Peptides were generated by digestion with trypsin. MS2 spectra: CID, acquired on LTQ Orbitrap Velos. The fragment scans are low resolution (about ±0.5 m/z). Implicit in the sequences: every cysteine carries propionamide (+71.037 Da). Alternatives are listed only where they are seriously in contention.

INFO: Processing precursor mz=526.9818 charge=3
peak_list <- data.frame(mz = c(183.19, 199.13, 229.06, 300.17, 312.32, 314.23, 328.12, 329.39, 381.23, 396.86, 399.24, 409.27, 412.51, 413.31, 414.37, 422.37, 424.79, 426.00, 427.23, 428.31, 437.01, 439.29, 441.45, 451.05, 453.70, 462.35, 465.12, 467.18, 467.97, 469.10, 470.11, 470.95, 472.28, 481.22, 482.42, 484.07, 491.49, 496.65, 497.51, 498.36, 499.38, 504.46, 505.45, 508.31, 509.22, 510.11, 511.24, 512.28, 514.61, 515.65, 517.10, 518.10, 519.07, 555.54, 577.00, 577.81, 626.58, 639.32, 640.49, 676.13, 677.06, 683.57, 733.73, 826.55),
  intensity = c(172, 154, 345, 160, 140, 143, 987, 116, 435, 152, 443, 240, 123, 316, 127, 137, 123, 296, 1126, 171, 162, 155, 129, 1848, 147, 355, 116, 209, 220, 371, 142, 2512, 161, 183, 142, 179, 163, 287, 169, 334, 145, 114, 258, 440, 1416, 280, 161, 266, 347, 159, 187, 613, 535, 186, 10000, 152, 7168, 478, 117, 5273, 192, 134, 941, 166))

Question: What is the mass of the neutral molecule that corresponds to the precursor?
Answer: (m/z − 1.00728) × 3 = 1577.924 Da.

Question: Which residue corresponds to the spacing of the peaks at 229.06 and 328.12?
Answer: The residue mass of valine (V) is 99.07, which matches the gap of 99.06.

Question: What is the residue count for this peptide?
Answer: 14 residues.

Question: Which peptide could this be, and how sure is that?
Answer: LDVVVIPTNRPLSR
Conf.: 99%
Competing matches: none close

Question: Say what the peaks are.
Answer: y8 2+ (470.95); y10 2+ (577.00); y11 2+ (626.58); y12 2+ (676.13); y12 3+ (451.05); y13 2+ (733.73); b2 (229.06); b3 (328.12); b4 (427.23); b6 (639.32); y7-H2O 2+ (413.31); b4-H2O (409.27); b5-H2O (508.31); b5-NH3 (509.22); b9-H2O 2+ (467.18); a4 (399.24); b4 isotope (428.31); b5-NH3 isotope (510.11); b6 isotope (640.49)

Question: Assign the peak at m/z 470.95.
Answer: It is y8 2+ at m/z 470.95: the last 8 residues (PTNRPLSR), charge 2+.

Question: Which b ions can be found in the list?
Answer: b2, b3, b4 and b6.

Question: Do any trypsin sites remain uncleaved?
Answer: No missed cleavages.

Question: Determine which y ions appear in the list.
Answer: y8, y10, y11, y12 and y13.